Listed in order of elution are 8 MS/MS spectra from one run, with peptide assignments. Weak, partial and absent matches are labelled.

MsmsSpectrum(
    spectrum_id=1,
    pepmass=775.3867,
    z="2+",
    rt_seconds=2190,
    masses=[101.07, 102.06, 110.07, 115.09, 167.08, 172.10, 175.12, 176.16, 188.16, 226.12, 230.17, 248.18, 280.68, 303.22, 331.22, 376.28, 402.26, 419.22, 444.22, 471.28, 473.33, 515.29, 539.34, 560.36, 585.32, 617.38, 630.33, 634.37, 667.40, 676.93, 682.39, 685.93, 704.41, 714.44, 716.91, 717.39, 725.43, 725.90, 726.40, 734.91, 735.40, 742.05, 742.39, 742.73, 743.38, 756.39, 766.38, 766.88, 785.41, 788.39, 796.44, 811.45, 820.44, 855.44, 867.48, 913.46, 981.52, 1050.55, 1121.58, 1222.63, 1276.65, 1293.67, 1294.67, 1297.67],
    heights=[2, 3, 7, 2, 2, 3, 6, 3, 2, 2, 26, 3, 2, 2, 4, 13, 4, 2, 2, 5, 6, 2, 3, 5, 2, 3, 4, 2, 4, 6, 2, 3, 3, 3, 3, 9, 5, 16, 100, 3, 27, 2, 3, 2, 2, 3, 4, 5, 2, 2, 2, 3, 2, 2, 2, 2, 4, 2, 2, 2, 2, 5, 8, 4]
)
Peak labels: 376.28 [y1 +K(tmt)]; 539.34 [y2 +Y]; 667.40 [y3 +Q]; 796.44 [y4 +E]; 867.48 [y5 +A]; 981.52 [y6 +N]; 331.22 [b1 +(tmt)-T]; 402.26 [b2 +A]; 1050.55 [y7-H3PO4]; 1121.58 [y8-H3PO4]; 471.28 [b3-H3PO4]; 585.32 [b4-H3PO4]; 785.41 [b6-H3PO4]; 913.46 [b7-H3PO4]; 303.22 [a1]; 726.40 [precursor-H3PO4++]; 766.38 [precursor-H2O++]; 766.88 [precursor-NH3++]; 101.07 [Q immonium]; 102.06 [E immonium]; 230.17 [tag ion]
Plausible peptides:
  (tmt)-TAS(ph)NAEQYK(tmt) (prob. 99%)
Calculated mass: 1548.7591 Da
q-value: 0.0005
From protein: Actin filament-associated protein 1 (Afap1, Q80YS6)
Neutral mass: 1548.759 Da

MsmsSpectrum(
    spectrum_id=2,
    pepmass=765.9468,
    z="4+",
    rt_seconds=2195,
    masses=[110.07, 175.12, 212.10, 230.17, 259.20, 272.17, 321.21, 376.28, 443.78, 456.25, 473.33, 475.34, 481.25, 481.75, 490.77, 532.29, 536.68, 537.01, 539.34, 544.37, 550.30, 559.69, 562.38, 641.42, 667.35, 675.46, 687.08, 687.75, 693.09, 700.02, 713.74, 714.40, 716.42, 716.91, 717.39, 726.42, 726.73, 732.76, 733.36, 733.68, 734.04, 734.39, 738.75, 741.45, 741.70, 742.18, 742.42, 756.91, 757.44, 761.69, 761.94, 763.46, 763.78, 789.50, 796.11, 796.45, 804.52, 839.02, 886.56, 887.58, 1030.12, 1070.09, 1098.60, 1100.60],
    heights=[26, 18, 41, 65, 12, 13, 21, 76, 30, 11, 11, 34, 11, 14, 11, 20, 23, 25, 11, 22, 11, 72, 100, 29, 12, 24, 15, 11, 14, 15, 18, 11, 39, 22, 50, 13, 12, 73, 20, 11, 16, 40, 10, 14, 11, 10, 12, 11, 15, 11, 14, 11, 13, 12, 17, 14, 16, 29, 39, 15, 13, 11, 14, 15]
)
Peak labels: 376.28 [y1 +K(tmt)]; 475.34 [y2 +V]; 562.38 [y3 +S]; 675.46 [y4 +I]; 789.50 [y5 +N]; 886.56 [y6 +P]; 443.78 [y6++]; 804.52 [b8++]; 536.68 [b8+++]; 796.11 [b15+++]; 544.37 [y3-H2O]; 839.02 [b9-H3PO4++]; 741.45 [precursor-H3PO4++++]; 761.69 [precursor-NH3++++]; 230.17 [tag ion]; 537.01 [b8+++ isotope]; 741.70 [precursor-H3PO4++++ isotope]; 761.94 [precursor-NH3++++ isotope]
Plausible peptides:
  (tmt)-K(tmt)TK(tmt)PPRPDS(ph)PTTTPNISVK(tmt) (prob. 85%)
Calculated mass: 3059.7556 Da
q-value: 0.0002
From protein: ETS-related transcription factor Elf-1 (Elf1, Q60775)
Neutral mass: 3059.758 Da

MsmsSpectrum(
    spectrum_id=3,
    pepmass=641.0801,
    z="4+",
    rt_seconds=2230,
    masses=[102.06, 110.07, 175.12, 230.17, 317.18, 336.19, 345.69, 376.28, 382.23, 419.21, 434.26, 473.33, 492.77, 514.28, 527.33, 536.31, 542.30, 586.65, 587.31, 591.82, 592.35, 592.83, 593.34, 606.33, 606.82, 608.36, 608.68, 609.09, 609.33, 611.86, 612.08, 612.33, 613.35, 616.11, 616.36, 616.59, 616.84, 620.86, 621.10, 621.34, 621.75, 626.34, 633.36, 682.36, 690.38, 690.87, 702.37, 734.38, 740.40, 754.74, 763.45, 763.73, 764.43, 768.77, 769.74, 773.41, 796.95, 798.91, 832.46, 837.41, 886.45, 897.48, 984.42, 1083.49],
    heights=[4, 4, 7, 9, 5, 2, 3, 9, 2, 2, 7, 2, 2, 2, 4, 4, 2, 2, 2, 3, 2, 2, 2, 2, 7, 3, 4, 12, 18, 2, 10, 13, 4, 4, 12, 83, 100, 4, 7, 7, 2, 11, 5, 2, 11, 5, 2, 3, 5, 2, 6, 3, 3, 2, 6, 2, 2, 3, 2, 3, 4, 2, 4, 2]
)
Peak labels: 175.12 [y1 +R]; 527.33 [y5]; 434.26 [y8++ +SPR]; 542.30 [y10++ +SE]; 626.34 [y12++ +PA]; 690.87 [y13++ +E]; 740.40 [y14++ +V]; 796.95 [y15++ +L]; 832.46 [y16++ +A]; 763.45 [y7-NH3]; 382.23 [y7-NH3++]; 682.36 [y13-NH3++]; 336.19 [b4-H3PO4++]; 492.77 [b7-H3PO4++]; 606.82 [b9-H3PO4++]; 734.38 [b12-H3PO4++]; 798.91 [b13-H3PO4++]; 616.59 [precursor-H3PO4++++]; 102.06 [E immonium]; 230.17 [tag ion]; 616.84 [precursor-H3PO4++++ isotope]
Plausible peptides:
  (tmt)-ES(ph)SREALVEPASESPRPALAR (prob. 60%)
  (tmt)-ESS(ph)REALVEPASESPRPALAR (prob. 40%)
Localization is not certain.
From protein: Na(+)/H(+) exchange regulatory cofactor NHE-RF1 (Nherf1, P70441)
Neutral mass: 2560.291 Da

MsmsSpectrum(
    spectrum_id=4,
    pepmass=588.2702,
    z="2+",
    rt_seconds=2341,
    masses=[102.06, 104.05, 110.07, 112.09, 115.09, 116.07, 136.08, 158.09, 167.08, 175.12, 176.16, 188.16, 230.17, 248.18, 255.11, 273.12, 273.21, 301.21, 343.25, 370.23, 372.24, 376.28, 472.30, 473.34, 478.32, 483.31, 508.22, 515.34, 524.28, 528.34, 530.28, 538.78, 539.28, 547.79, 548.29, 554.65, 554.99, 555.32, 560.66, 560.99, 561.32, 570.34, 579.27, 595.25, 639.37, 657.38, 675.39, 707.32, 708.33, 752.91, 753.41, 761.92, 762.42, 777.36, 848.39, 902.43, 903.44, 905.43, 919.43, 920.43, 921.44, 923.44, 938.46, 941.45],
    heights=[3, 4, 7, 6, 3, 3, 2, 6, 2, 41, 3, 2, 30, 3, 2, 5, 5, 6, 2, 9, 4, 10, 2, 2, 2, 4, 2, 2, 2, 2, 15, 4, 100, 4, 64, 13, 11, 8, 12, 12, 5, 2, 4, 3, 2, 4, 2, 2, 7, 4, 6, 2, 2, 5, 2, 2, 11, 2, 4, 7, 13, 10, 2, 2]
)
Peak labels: 175.12 [y1 +R]; 508.22 [y4 +SMD]; 595.25 [y5 +S]; 708.33 [y6 +L]; 301.21 [b1 +(tmt)-A]; 158.09 [y1-NH3]; 273.12 [y2-NH3]; 777.36 [y7-H3PO4]; 370.23 [b2-H3PO4]; 483.31 [b3-H3PO4]; 570.34 [b4-H3PO4]; 657.38 [b5-H3PO4]; 903.44 [b7-H3PO4]; 273.21 [a1]; 539.28 [precursor-H3PO4++]; 579.27 [precursor-H2O++]; 104.05 [M immonium]; 112.09 [R-NH3 immonium]; 230.17 [tag ion]
Plausible peptides:
  (tmt)-AS(ph)LSSMDR (prob. 99%)
Calculated mass: 1174.5256 Da
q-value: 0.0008
From protein: Transporter (Slc6a12, Q8VCS9)
Neutral mass: 1174.526 Da

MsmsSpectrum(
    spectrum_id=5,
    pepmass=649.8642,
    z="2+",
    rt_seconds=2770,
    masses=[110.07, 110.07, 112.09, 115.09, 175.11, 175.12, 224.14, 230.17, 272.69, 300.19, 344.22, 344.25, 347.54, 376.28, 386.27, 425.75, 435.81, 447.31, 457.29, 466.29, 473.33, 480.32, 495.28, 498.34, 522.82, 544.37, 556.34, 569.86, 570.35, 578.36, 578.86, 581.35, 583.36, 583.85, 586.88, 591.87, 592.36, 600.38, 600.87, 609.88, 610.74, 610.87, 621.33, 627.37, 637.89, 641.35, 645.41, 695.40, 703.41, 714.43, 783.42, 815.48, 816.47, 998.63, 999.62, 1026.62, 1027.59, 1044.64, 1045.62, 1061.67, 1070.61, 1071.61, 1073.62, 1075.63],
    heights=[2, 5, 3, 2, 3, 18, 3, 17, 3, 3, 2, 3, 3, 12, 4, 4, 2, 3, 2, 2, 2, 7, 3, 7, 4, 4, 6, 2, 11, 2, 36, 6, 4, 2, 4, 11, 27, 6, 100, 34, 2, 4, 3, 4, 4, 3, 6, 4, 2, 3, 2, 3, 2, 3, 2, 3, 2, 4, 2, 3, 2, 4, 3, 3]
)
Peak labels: 498.34 [y4]; 645.41 [y5 +F]; 386.27 [b1 +(tmt)-R]; 714.43 [y6-H3PO4]; 815.48 [y7-H3PO4]; 556.34 [b3-H3PO4]; 703.41 [b4-H3PO4]; 1026.62 [b7-H3PO4]; 600.87 [precursor-H3PO4++]; 641.35 [precursor-NH3++]
Plausible peptides:
  (tmt)-RTS(ph)FPLIR (prob. 90%)
  (tmt)-RT(ph)SFPLIR (prob. 5%)
Localization is not certain.
Calculated mass: 1297.7111 Da
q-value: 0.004
From protein: SUN domain-containing ossification factor (Suco, Q8C341)
Neutral mass: 1297.714 Da

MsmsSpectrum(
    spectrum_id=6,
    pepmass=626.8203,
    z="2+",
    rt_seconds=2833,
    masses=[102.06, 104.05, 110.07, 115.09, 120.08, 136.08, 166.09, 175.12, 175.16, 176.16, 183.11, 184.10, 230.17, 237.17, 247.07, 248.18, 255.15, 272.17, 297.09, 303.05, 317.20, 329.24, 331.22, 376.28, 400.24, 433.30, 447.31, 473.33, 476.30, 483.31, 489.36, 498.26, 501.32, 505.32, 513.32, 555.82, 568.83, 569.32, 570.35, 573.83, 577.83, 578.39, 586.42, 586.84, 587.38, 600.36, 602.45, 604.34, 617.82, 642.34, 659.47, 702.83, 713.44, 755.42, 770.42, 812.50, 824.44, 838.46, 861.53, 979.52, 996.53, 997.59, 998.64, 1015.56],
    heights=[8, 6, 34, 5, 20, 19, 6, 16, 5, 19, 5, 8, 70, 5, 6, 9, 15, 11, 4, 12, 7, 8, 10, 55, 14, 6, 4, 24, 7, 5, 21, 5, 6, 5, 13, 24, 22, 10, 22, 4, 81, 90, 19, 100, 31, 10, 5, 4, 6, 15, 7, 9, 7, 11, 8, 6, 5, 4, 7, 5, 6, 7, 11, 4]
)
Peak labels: 175.12 [y1 +R]; 272.17 [y2 +P]; 642.34 [y5 +PC(cam)I]; 755.42 [y6 +L]; 331.22 [b1 +(tmt)-T]; 255.15 [y2-NH3]; 824.44 [y7-H3PO4]; 400.24 [b2-H3PO4]; 513.32 [b3-H3PO4]; 577.83 [precursor-H3PO4++]; 617.82 [precursor-H2O++]; 230.17 [tag ion]
Plausible peptides:
  (tmt)-TS(ph)LPC(cam)IPR (prob. 98%)
Calculated mass: 1251.6250 Da
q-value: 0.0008
From protein: cGMP-inhibited 3',5'-cyclic phosphodiesterase 3A (Pde3a, Q9Z0X4)
Neutral mass: 1251.626 Da

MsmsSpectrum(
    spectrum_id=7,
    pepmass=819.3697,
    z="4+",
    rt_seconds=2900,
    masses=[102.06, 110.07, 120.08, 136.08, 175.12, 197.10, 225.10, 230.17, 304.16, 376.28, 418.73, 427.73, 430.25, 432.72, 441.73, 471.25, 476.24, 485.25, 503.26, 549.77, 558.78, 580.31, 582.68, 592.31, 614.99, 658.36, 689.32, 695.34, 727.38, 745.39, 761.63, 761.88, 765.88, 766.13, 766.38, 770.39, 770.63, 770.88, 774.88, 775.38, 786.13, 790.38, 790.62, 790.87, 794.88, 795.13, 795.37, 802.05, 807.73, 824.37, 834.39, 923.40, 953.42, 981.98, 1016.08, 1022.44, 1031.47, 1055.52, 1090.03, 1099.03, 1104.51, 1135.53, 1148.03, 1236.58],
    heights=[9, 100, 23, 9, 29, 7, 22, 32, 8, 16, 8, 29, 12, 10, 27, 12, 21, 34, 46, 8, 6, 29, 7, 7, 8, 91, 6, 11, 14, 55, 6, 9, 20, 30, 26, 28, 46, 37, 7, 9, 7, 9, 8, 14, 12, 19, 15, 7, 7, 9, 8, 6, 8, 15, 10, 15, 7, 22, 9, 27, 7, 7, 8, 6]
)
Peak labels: 175.12 [y1 +R]; 304.16 [y2 +E]; 580.31 [y4 +YI]; 695.34 [y5 +D]; 824.37 [y6 +E]; 953.42 [y7 +E]; 430.25 [b2 +(tmt)-AE]; 658.36 [b4 +ID]; 745.39 [b5 +S]; 441.73 [b6++ +H]; 485.25 [b7++ +S]; 558.78 [b8++ +F]; 1022.44 [y8-H3PO4]; 1135.53 [y9-H3PO4]; 1236.58 [y10-H3PO4]; 1104.51 [y16-H3PO4++]; 1148.03 [y17-H3PO4++]; 727.38 [b5-H2O]; 432.72 [b6-H2O++]; 476.24 [b7-H2O++]; 549.77 [b8-H2O++]; 794.88 [precursor-H3PO4++++]; 197.10 [int. SH-CO]; 225.10 [int. SH]; 102.06 [E immonium]; 110.07 [H immonium]; 120.08 [F immonium]; 136.08 [Y immonium]; 230.17 [tag ion]; 795.13 [precursor-H3PO4++++ isotope]
Plausible peptides:
  (tmt)-AEIDSHSFGEK(tmt)NS(ph)TLS(ph)EEDYIER (prob. 65%)
  (tmt)-AEIDSHS(ph)FGEK(tmt)NSTLS(ph)EEDYIER (prob. 30%)
Localization is not certain.
From protein: BCL2/adenovirus E1B 19 kDa protein-interacting protein 3 (Bnip3, O55003)
Neutral mass: 3273.450 Da

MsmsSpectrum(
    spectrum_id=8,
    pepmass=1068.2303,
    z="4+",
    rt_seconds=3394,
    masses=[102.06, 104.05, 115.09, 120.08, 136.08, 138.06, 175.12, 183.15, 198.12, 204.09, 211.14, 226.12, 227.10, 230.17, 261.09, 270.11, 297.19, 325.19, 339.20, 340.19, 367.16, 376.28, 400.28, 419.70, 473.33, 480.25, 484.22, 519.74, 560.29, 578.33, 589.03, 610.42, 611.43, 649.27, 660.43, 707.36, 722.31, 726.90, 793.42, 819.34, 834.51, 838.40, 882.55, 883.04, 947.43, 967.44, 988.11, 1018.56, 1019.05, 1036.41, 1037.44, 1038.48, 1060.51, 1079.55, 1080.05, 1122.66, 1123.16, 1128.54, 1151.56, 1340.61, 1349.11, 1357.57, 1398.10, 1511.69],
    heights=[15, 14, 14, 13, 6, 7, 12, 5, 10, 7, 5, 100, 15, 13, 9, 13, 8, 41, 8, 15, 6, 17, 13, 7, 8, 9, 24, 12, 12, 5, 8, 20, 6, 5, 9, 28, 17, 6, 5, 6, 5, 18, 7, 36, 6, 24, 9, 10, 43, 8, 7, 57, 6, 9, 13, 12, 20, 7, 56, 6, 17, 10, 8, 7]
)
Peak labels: 175.12 [y1 +R]; 722.31 [y6]; 1357.57 [y13]; 1398.10 [y27++]; 560.29 [b3 +(tmt)-QSD]; 707.36 [b4 +F]; 838.40 [b5 +M]; 967.44 [b6 +E]; 1038.48 [b7 +A]; 1151.56 [b8 +L]; 819.34 [y17-H3PO4++]; 1349.11 [y27-H3PO4++]; 325.19 [int. PQV]; 339.20 [int. LPQ]; 649.27 [int. PGSFME]; 102.06 [E immonium]; 104.05 [M immonium]; 120.08 [F immonium]; 230.17 [tag ion]
Plausible peptides:
  (tmt)-QSDFMEALPQVPGSFMEGQLLGPGS(ph)PSHGAADC(cam)GGC(cam)LR (prob. 80%)
Neutral mass: 4268.892 Da

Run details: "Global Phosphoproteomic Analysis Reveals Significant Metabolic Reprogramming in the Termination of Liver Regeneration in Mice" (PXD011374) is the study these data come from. Species sampled: Mus musculus. The sample: material: liver; extract: phosphopeptides (IMAC enrichment). The proteins underwent trypsin digestion. The measurements used Q Exactive Plus as the mass spectrometer and HCD for fragmentation.